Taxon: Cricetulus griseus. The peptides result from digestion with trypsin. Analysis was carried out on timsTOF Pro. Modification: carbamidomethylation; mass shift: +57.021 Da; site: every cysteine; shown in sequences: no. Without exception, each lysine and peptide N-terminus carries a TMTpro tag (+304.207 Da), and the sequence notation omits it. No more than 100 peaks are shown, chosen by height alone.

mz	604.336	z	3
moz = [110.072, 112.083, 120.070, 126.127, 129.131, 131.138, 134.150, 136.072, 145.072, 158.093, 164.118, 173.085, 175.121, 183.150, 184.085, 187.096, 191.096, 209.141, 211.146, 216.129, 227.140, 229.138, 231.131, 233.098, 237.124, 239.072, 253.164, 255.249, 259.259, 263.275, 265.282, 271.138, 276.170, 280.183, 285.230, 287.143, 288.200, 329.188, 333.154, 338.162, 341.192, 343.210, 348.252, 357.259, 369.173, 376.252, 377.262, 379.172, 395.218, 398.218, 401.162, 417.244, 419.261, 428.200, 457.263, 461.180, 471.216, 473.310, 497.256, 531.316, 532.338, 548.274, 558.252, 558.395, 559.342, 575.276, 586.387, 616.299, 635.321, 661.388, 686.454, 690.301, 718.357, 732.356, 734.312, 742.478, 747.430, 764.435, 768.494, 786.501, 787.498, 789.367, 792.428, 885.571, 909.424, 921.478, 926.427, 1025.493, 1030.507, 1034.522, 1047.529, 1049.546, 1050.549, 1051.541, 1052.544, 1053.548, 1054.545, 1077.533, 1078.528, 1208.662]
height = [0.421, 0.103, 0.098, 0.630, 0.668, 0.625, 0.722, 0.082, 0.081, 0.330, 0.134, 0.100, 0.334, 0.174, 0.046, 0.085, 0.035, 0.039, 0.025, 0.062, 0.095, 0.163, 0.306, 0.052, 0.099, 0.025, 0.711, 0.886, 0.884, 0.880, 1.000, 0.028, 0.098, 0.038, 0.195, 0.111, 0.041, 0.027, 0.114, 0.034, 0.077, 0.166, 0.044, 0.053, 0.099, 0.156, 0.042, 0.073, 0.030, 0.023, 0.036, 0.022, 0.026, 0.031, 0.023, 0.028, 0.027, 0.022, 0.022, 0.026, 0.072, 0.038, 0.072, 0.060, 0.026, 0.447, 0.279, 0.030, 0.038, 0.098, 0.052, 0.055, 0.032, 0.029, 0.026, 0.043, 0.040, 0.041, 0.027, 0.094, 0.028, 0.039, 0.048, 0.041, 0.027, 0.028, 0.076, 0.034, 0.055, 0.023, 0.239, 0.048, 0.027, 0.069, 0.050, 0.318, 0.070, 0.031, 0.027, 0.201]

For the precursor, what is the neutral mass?
(m/z − 1.00728) × 3 = 1809.986 Da.

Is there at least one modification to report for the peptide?
The answer is no.

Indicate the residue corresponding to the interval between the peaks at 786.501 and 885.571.
The gap amounts to 99.070; the matching residue is valine (V) at residue mass 99.068.

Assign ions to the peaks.
175.121	y1 +R
276.170	y2 +T
575.276	y5 +PSD
690.301	y6 +D
789.367	y7 +V
926.427	y8 +H
1025.493	y9 +V
376.252	b1 +A
473.310	b2 +P
586.387	b3 +I
786.501	b5 +VT
885.571	b6 +V
158.093	y1-17
187.096	y3-18^2
558.252	y5-17
909.424	y8-17
768.494	b5-18
348.252	a1
558.395	a3
110.072	Imm-H
126.127	tag reporter
129.131	tag reporter
131.138	tag reporter
134.150	tag reporter
787.498	b5 iso1

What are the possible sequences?
APIVTVHVDPSDTR (99%)

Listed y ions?
y1, y2, y5, y6, y7, y8 and y9.

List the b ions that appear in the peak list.
b1, b2, b3, b5 and b6.

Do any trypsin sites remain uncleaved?
No.

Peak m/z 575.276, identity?
m/z 575.276 corresponds to y5, i.e. the last 5 residues (PSDTR), charge 1+.